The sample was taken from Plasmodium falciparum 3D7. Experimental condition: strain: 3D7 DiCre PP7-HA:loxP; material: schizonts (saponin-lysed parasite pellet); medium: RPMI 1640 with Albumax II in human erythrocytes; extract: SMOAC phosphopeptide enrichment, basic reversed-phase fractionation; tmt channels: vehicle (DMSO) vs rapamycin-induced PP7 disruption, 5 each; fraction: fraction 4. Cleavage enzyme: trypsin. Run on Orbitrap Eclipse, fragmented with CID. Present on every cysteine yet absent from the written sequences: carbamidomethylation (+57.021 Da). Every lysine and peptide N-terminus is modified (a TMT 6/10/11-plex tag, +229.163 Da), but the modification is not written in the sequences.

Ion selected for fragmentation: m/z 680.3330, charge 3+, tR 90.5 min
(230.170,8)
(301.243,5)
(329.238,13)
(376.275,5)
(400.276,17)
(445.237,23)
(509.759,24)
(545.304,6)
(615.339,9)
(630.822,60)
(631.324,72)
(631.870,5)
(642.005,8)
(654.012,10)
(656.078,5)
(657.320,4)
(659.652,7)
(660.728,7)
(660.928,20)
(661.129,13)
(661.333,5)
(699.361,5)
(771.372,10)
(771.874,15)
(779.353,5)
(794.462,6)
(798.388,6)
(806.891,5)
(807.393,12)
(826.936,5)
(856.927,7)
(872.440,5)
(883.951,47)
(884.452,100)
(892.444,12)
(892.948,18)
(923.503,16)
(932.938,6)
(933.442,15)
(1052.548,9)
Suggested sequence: VAPS[Phospho]DIEEGMRVGVDR (high, 99%)
Modifications: phosphorylation on S4 | Molecular formula: C79[13C]4H141N23[15N]O31PS | Mass error: +0.7 ppm | Intensity explained: 58% | Cleavages seen: 8 of 15 | From protein: 26S protease regulatory subunit 7, putative (PF3D7_1311500, Q8IEK3) | Position in protein: 116-131
Ions assigned: {"y11++ M+1": 631.324, "y11++": 630.822, "b15-H3PO4++": 883.951, "y9++": 509.759, "y8++": 445.237, "b2": 400.276, "b7-H3PO4": 923.503, "y14-H3PO4++ M+1": 771.874, "b1": 329.238, "b6": 892.444, "y14-H3PO4++": 771.372, "b8-H3PO4": 1052.548, "intact tag": 230.170, "y5": 545.304, "b15++": 932.938, "b6-H3PO4": 794.462, "a1": 301.243, "y15-H3PO4++": 806.891, "b5": 779.353, "y8-NH3": 872.440}